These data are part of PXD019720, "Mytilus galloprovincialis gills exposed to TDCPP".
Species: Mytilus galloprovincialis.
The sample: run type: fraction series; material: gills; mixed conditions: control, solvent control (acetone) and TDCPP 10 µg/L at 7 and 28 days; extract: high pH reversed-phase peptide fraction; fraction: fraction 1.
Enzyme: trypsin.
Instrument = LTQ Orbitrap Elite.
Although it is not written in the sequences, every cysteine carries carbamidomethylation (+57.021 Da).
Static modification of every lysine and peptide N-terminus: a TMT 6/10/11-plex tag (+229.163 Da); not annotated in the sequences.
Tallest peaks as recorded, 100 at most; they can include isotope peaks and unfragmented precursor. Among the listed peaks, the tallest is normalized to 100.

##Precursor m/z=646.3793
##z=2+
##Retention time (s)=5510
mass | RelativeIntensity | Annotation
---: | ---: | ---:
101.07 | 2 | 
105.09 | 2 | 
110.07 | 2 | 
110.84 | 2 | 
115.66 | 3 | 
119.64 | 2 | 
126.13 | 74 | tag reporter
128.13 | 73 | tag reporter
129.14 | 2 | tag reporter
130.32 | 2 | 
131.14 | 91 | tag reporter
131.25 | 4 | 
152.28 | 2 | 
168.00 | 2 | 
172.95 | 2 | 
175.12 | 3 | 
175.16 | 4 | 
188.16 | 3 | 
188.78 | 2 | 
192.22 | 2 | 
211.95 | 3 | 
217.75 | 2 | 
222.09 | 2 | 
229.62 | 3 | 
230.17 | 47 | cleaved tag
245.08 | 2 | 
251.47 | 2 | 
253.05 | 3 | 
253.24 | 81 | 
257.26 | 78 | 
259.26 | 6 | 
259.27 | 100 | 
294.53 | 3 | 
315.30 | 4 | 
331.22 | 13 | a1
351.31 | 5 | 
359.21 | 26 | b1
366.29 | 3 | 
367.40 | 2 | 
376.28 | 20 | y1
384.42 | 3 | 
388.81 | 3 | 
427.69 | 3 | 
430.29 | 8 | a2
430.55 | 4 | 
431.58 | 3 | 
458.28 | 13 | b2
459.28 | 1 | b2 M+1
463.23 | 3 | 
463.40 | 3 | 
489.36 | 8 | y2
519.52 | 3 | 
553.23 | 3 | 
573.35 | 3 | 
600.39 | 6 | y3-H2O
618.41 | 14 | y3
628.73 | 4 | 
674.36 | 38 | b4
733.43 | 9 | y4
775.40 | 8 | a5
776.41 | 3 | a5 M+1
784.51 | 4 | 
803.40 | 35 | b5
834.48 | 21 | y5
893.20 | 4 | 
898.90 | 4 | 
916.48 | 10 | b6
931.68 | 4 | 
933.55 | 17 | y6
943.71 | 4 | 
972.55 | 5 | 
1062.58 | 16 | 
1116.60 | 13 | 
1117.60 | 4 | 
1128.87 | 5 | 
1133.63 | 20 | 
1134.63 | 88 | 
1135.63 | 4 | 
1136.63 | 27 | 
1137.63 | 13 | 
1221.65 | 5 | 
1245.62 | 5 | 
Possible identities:
* EVTDELK, 98%
Modified residues: only the fixed ones; Error: +0.3 ppm; Share of listed intensity explained: 47%; Bond coverage: 6 of 6; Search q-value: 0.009; Source protein: Spectrin beta chain (MGAL_10B079156, A0A8B6DFL6); Protein's organism: Mytilus galloprovincialis; Observed mass: 1290.744 Da; Residues the ladder does not order: none